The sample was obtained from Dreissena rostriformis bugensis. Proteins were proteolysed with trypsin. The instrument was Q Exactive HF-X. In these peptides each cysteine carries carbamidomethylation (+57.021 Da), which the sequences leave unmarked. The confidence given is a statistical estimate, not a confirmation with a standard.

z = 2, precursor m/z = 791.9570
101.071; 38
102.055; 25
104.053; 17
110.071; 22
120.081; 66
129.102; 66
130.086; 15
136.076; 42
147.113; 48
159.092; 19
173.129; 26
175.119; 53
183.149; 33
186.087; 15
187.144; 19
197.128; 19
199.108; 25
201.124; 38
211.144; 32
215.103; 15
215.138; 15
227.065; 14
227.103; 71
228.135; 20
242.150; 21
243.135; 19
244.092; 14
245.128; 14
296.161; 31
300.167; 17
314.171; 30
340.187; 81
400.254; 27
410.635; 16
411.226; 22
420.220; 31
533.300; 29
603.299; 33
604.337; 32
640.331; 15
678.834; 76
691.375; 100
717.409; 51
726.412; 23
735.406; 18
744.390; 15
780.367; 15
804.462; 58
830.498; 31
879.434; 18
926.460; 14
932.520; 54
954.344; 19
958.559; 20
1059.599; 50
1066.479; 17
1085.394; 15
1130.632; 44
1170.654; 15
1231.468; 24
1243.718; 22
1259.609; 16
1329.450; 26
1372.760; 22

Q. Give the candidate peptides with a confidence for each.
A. IPELATQLGATELVK - 99%

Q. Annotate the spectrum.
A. y1 +K (147.113), y7 (717.409), y8 +L (830.498), y9 +Q (958.559), y10 +T (1059.599), y11 +A (1130.632), y12 +L (1243.718), y13 +E (1372.760), y14^2+ +P (735.406), b2 +IP (211.144), b3 +E (340.187), y1-H2O (129.102), y1-NH3 (130.086), y14-H2O^2+ (726.412), a2 (183.149), int LGA (242.150), int ELA-H2O (296.161), int ELA (314.171), int PELATQ (640.331), imm. Q (101.071), imm. E (102.055)

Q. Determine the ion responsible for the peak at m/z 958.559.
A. Assignment for m/z 958.559: y9, i.e. the last 9 residues (QLGATELVK), charge 1+.